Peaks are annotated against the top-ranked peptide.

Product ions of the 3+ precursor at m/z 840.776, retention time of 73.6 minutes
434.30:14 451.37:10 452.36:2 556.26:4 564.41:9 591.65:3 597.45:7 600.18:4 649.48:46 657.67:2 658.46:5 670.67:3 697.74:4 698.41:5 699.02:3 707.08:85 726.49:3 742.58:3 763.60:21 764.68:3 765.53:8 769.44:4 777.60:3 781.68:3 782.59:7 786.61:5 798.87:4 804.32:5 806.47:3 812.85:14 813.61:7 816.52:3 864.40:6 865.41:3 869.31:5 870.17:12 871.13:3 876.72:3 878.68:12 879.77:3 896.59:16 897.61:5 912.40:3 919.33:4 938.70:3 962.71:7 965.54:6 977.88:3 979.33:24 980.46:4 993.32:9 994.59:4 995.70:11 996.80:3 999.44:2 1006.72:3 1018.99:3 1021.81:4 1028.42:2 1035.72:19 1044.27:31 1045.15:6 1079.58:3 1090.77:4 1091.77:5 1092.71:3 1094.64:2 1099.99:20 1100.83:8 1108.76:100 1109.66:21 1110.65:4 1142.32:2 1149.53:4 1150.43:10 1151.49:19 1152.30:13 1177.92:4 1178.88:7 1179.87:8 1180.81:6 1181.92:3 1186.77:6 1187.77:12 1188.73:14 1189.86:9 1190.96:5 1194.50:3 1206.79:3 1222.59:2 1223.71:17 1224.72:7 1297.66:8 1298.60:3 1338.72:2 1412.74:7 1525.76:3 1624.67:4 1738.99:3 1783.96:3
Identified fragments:
  434.30 b1
  451.37 y1
  452.36 y1 M+1
  564.41 y2
  597.45 b2
  649.48 b9^2+
  698.41 b3
  707.08 b10^2+
  763.60 b11^2+
  765.53 y3-NH3
  769.44 b4
  782.59 y3
  812.85 b12^2+
  870.17 b13^2+
  896.59 y4
  897.61 y4 M+1
  962.71 y14^2+
  965.54 b6-NH3
  979.33 b14^2+
  995.70 y5
  996.80 y5 M+1
  1035.72 b15^2+
  1044.27 y15^2+
  1108.76 y6
  1109.66 y6 M+1
  1223.71 y7
  1224.72 y7 M+1
  1297.66 b9
  1298.60 b9 M+1
  1338.72 y8
  1412.74 b10
  1525.76 b11
  1738.99 b13
Candidate: (itraq8)-EYTAGREADDIVNW(diox)LK(itraq8)
Chance of being right: 90%
Other candidates: none close
Chemical formula: C97[13C]14H174N28[15N]2O36
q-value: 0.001
From protein: Protein disulfide-isomerase (P4hb, P04785)
Residues: 117-132
Observed mass: 2519.306 Da

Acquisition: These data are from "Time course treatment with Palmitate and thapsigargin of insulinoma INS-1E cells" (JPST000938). Sampled organism(s): Rattus rattus. Recorded for this sample: material: INS-1E insulinoma cells; strain: INS-1E. The peptides come from proteins digested with trypsin. Spectra were acquired by CID fragmentation; the instrument was LTQ Orbitrap Velos. The fragment scans are low resolution (about ±0.5 m/z).